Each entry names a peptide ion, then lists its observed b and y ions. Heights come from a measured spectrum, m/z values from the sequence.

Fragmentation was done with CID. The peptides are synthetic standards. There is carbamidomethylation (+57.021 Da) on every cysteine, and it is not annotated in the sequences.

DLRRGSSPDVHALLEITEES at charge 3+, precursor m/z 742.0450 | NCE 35
364.135 / 1 [y3]
435.233 / 3 [b8^2+]
465.183 / 3 [y4]
492.746 / 28 [b9^2+]
542.281 / 6 [b10^2+]
578.267 / 5 [y5]
598.342 / 1 [b5]
610.810 / 17 [b11^2+]
620.825 / 9 [y11^2+]
646.329 / 15 [b12^2+]
678.338 / 2 [y12^2+]
685.374 / 3 [b6]
702.871 / 13 [b13^2+]
707.309 / 100 [y6]
759.413 / 20 [b14^2+]
820.393 / 3 [y7]
823.934 / 38 [b15^2+]
880.476 / 47 [b16^2+]
931.000 / 18 [b17^2+]
933.478 / 3 [y8]
984.486 / 3 [b9]
995.521 / 40 [b18^2+]
1004.515 / 3 [y9]
1060.043 / 7 [b19^2+]
1141.573 / 2 [y10]
1240.642 / 4 [y11]

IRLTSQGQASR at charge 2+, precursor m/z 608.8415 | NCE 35
175.119 / 4 [y1]
262.151 / 4 [y2]
270.192 / 25 [b2]
323.667 / 3 [y6^2+]
333.188 / 8 [y3]
350.211 / 1 [b6^2+]
378.722 / 3 [b7^2+]
383.277 / 8 [b3]
417.707 / 1 [y8^2+]
442.751 / 3 [b8^2+]
461.247 / 5 [y4]
474.249 / 1 [y9^2+]
478.270 / 8 [b9^2+]
484.324 / 15 [b4]
518.268 / 31 [y5]
521.786 / 8 [b10^2+]
552.299 / 13 [y10^2+]
571.356 / 12 [b5]
646.327 / 12 [y6]
699.415 / 27 [b6]
733.359 / 41 [y7]
756.436 / 12 [b7]
834.406 / 57 [y8]
884.495 / 27 [b8]
947.490 / 100 [y9]
955.532 / 25 [b9]
1042.564 / 25 [b10]

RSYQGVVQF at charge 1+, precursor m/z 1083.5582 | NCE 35
393.213 / 1 [y3]
407.204 / 7 [b3]
535.262 / 16 [b4]
549.303 / 1 [y5]
592.284 / 10 [b5]
677.362 / 3 [y6]
691.352 / 14 [b6]
790.421 / 39 [b7]
840.425 / 7 [y7]
918.479 / 100 [b8]
927.457 / 2 [y8]

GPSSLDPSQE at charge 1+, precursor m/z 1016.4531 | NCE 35
363.151 / 3 [y3]
442.230 / 7 [b5]
460.204 / 100 [y4]
557.257 / 23 [b6]
575.231 / 27 [y5]
654.309 / 2 [b7]
688.315 / 4 [y6]
741.341 / 12 [b8]
775.347 / 9 [y7]
862.379 / 2 [y8]
869.400 / 48 [b9]

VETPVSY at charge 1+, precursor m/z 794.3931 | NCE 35
269.113 / 5 [y2]
330.166 / 2 [b3]
368.182 / 1 [y3]
427.219 / 2 [b4]
465.234 / 100 [y4]
526.287 / 21 [b5]
566.282 / 38 [y5]
613.319 / 29 [b6]

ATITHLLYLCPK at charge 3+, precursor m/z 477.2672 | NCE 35
173.092 / 7 [b2]
340.675 / 7 [y5^2+]
375.729 / 10 [b7^2+]
404.196 / 3 [y3]
453.760 / 4 [y7^2+]
457.261 / 6 [b8^2+]
513.803 / 2 [b9^2+]
517.280 / 9 [y4]
522.289 / 2 [y8^2+]
572.813 / 11 [y9^2+]
629.355 / 100 [y10^2+]
637.367 / 3 [b6]
680.344 / 26 [y5]
750.451 / 3 [b7]
793.428 / 2 [y6]

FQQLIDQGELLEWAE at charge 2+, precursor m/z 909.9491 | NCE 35
276.134 / 3 [b2]
404.193 / 7 [b3]
405.177 / 26 [y3]
517.277 / 16 [b4]
534.219 / 25 [y4]
630.361 / 82 [b5]
647.304 / 16 [y5]
745.388 / 19 [b6]
760.388 / 23 [y6]
873.446 / 30 [b7]
889.430 / 5 [y7]
930.468 / 4 [b8]
946.452 / 26 [y8]
1059.510 / 23 [b9]
1074.510 / 14 [y9]
1172.595 / 34 [b10]
1189.537 / 100 [y10]
1285.679 / 58 [b11]
1302.621 / 10 [y11]
1414.721 / 68 [b12]
1415.705 / 73 [y12]
1543.764 / 3 [y13]
1600.801 / 12 [b13]

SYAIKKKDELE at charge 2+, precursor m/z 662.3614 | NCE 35
251.103 / 13 [b2]
261.145 / 4 [y2]
317.158 / 2 [y5^2+]
322.140 / 18 [b3]
390.187 / 3 [y3]
410.258 / 2 [b7^2+]
435.224 / 5 [b4]
445.253 / 4 [y7^2+]
467.771 / 3 [b8^2+]
501.795 / 7 [y8^2+]
505.214 / 2 [y4]
532.293 / 10 [b9^2+]
537.314 / 21 [y9^2+]
563.319 / 4 [b5]
588.835 / 100 [b10^2+]
618.845 / 6 [y10^2+]
633.309 / 13 [y5]
691.414 / 5 [b6]
761.404 / 24 [y6]
819.509 / 8 [b7]
889.499 / 21 [y7]
934.536 / 10 [b8]
1002.583 / 8 [y8]
1063.578 / 7 [b9]
1073.620 / 7 [y9]
1176.662 / 1 [b10]

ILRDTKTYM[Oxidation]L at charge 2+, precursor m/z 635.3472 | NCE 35
279.137 / 17 [y2]
364.227 / 1 [b6^2+]
383.277 / 7 [b3]
414.751 / 3 [b7^2+]
442.201 / 12 [y3]
496.282 / 14 [b8^2+]
498.303 / 40 [b4]
522.263 / 7 [y8^2+]
543.248 / 10 [y4]
569.800 / 26 [b9^2+]
578.805 / 100 [y9^2+]
599.351 / 21 [b5]
671.343 / 3 [y5]
727.446 / 40 [b6]
772.391 / 18 [y6]
828.494 / 10 [b7]
887.418 / 6 [y7]
991.557 / 26 [b8]
1043.519 / 1 [y8]

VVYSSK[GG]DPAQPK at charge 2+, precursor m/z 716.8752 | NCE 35
244.166 / 26 [y2]
362.207 / 4 [b3]
372.224 / 3 [y3]
443.261 / 2 [y4]
449.239 / 4 [b4]
492.759 / 4 [y8^2+]
495.748 / 2 [b8^2+]
531.267 / 2 [b9^2+]
536.271 / 10 [b5]
540.314 / 77 [y5]
617.807 / 100 [y10^2+]
643.822 / 2 [b11^2+]
655.341 / 30 [y6]
667.341 / 7 [y11^2+]
778.409 / 11 [b6]
893.436 / 45 [b7]
897.479 / 17 [y7]
984.511 / 15 [y8]
990.489 / 2 [b8]
1061.526 / 7 [b9]
1071.543 / 25 [y9]
1189.585 / 65 [b10]
1234.606 / 12 [y10]

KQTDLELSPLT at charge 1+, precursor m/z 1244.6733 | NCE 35
473.235 / 2 [b4]
586.320 / 5 [b5]
659.361 / 3 [y6]
715.362 / 12 [b6]
772.445 / 3 [y7]
828.446 / 29 [b7]
887.472 / 4 [y8]
915.478 / 100 [b8]
1012.531 / 6 [b9]
1116.578 / 3 [y10]
1125.615 / 51 [b10]

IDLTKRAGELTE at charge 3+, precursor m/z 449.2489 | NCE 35
148.060 / 14 [y1]
229.118 / 5 [b2]
249.108 / 5 [y2]
342.202 / 1 [b3]
428.256 / 5 [b8^2+]
443.250 / 10 [b4]
492.777 / 3 [b9^2+]
502.772 / 2 [y9^2+]
549.319 / 35 [b10^2+]
559.314 / 15 [y10^2+]
599.843 / 100 [b11^2+]
616.828 / 9 [y11^2+]

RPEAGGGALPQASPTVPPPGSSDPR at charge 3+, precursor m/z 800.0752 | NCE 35
272.172 / 14 [y2]
455.225 / 15 [y9^2+]
474.231 / 1 [y4]
504.759 / 2 [y10^2+]
553.291 / 5 [b12^2+]
555.283 / 7 [y11^2+]
596.807 / 16 [b13^2+]
603.809 / 15 [y12^2+]
645.333 / 3 [b14^2+]
647.325 / 2 [y13^2+]
696.342 / 4 [b8]
715.337 / 2 [y7]
745.392 / 100 [b16^2+]
746.873 / 8 [y15^2+]
809.426 / 10 [b9]
812.390 / 3 [y8]
909.442 / 77 [y9]
1006.513 / 2 [b22^2+]
1008.511 / 2 [y10]
1034.538 / 1 [b11]
1064.027 / 18 [b23^2+]
1105.575 / 2 [b12]
1109.559 / 1 [y11]
1192.607 / 13 [b13]
1206.611 / 10 [y12]
1489.776 / 8 [b16]